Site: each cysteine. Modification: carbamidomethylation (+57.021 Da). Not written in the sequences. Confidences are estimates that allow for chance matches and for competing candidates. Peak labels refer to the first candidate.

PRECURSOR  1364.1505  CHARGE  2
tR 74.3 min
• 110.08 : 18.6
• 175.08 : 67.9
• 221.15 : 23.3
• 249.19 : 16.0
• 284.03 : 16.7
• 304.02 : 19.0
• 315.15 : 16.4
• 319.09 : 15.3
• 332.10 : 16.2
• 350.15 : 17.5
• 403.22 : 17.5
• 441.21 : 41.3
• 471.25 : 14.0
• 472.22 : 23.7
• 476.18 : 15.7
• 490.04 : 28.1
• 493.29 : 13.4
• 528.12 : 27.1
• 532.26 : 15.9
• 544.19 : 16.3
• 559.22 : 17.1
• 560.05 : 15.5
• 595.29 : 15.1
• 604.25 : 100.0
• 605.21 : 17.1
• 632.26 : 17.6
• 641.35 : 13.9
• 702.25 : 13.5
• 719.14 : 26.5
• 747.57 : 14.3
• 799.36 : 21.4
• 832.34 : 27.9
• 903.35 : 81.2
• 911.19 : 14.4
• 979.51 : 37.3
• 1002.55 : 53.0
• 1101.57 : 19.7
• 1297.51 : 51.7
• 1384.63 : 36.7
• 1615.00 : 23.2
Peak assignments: 175.08 (y1) | 304.02 (y2) | 441.21 (y3) | 604.25 (y4) | 719.14 (y5) | 832.34 (y6) | 903.35 (y7) | 1002.55 (y8) | 1101.57 (y9) | 1297.51 (y11) | 1384.63 (y12) | 249.19 (b2) | 350.15 (b3) | 595.29 (b6) | 702.25 (y5-NH3) | 332.10 (b3-H2O) | 403.22 (b4-H2O) | 911.19 (b9-H2O) | 221.15 (a2) | 110.08 (imm H) | 605.21 (y4 isotope)
Call: TFTASSSSCAITESPVVVALDYHER (99%)
Neutral mass: 2726.286 Da; Order taken from the database: T1-F2, A4-S6, S7-E13, P15-V16

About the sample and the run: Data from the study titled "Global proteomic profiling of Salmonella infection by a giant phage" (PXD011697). Organism of origin: Salmonella phage SPN3US. Conditions of this sample: material: cells; medium: M9CA medium with glucose. Proteolytic enzyme: trypsin. The mass spectrometer was Orbitrap Fusion Lumos. The fragment scans are low resolution (about ±0.5 m/z).